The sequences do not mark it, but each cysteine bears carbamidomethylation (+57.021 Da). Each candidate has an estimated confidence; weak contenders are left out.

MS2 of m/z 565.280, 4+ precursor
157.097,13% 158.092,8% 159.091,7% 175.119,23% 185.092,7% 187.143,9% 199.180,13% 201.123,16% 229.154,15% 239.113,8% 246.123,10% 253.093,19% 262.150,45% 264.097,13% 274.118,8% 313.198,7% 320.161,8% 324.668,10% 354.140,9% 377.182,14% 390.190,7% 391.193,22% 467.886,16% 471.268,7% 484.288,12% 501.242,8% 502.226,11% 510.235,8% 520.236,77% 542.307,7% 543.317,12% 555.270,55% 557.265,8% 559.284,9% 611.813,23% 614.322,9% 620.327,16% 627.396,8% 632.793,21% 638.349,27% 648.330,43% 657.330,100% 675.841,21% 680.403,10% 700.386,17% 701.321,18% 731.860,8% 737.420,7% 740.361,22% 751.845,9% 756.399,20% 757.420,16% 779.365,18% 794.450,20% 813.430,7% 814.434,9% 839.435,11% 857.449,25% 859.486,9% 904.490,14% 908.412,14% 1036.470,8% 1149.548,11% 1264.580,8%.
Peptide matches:
1. [Carbamyl]-LRGTADVTHDLQEMKEESR: highly likely
Mods: carbamylation on the N-terminus | Chemical formula: C91H152N30O35S | Intensity explained: 69% | Bond coverage: 17 of 18 | Protein match: Solute carrier family 2, facilitated glucose transporter member 1 (SLC2A1, P11166) | Residues: 231-249 | Organism: Homo sapiens
Annotation: 157.097 -> b1; 158.092 -> y1-17; 175.119 -> y1; 201.123 -> int. VT; 239.113 -> int. TH; 253.093 -> int. HD; 262.150 -> y2; 313.198 -> b2; 320.161 -> b6-18(2+); 324.668 -> y5(2+); 354.140 -> int. THD; 390.190 -> y6(2+); 391.193 -> y3; 467.886 -> y11(3+); 471.268 -> b4; 502.226 -> y4-18; 520.236 -> y4; 542.307 -> b5; 555.270 -> b10(2+); 611.813 -> b11(2+); 632.793 -> y10(2+); 648.330 -> y5; 657.330 -> b6; 675.841 -> b12(2+); 701.321 -> y11(2+); 740.361 -> b13(2+); 751.845 -> y12(2+); 756.399 -> b7; 779.365 -> y6; 839.435 -> b8-18; 857.449 -> b8; 908.412 -> y7; 1036.470 -> y8; 1149.548 -> y9; 1264.580 -> y10

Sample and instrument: The sample is from Homo sapiens. The digestion used trypsin. Fragmentation mode: HCD.